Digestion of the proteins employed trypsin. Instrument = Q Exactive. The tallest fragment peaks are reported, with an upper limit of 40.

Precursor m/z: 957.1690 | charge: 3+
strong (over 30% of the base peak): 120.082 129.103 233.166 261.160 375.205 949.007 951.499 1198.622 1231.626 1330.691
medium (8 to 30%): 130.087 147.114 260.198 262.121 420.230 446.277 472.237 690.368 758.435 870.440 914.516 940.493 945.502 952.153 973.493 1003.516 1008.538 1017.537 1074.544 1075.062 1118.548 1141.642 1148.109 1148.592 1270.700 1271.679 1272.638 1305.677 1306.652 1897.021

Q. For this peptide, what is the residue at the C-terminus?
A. Lysine, written K.

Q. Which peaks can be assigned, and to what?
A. 147.114 (y1 +K) | 260.198 (y2 +I) | 420.230 (y3 +C[+57.0215]) | 758.435 (y6 +PQL) | 914.516 (y7 +R) | 1141.642 (y9 +NI) | 1270.700 (y10 +E) | 1897.021 (y17) | 949.007 (y17++) | 1017.537 (y18++ +H) | 1074.544 (y19++ +N) | 1148.109 (y20++ +F) | 1198.622 (y21++ +T) | 261.160 (b2 +LF) | 375.205 (b3 +N) | 973.493 (b8) | 1305.677 (b23++) | 129.103 (y1-H2O) | 130.087 (y1-NH3) | 940.493 (y17-NH3++) | 1008.538 (y18-H2O++) | 233.166 (a2) | 945.502 (a8) | 951.499 (precursor-NH3+++) | 262.121 (internal FN) | 120.082 (imm. F)

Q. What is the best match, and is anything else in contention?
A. LFNVTFNHPASNSAVENIRPQLC[+57.0215]IK
ID confidence: 99%

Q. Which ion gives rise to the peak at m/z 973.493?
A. m/z 973.493 is assigned as b8, that is, the first 8 residues (LFNVTFNH), charge 1+.

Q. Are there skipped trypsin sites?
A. No site was missed.

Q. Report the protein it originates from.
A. Zinc finger BED domain-containing protein DAYSLEEPER (HAT, Q9M2N5), residues 298 to 322 (other genes whose proteins hold it: 2).